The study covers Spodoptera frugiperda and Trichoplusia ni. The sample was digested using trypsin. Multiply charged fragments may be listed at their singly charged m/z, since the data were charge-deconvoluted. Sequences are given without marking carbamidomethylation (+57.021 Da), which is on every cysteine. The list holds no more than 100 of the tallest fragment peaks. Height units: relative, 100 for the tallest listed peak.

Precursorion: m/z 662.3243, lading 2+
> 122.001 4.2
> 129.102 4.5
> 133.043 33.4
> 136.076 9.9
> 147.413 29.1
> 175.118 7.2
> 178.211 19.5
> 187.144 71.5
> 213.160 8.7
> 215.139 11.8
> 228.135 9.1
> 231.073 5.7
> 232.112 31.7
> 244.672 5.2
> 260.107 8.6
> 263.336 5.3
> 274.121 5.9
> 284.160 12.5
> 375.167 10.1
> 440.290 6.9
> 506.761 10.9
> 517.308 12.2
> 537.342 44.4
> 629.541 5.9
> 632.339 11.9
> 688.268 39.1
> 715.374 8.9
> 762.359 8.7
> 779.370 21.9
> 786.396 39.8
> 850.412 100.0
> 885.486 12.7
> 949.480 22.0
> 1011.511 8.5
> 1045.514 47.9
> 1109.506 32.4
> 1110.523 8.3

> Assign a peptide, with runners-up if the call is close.
TLCVAM(+15.99)DTLQR (0.99)

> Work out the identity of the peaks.
133.04 [Imm-C(cam)], 175.12 [y1], 187.14 [a2], 215.14 [b2], 232.11 [internal CV-CO], 260.11 [internal CV], 274.12 [internal LC], 375.17 [b3], 517.31 [y4], 632.34 [y5], 715.37 [y6-CH4SO], 762.36 [y6-NH3], 779.37 [y6], 850.41 [y7], 949.48 [y8], 1045.51 [y9-CH4SO], 1109.51 [y9]

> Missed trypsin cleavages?
No site was missed.

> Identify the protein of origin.
EIF-2-alpha kinase activator GCN1 (LOC113504678, A0A7E5WRW0, Trichoplusia ni), residues 403 to 413.

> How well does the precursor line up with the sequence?
The deviation from the calculated m/z of 662.3234 is +1.4 ppm.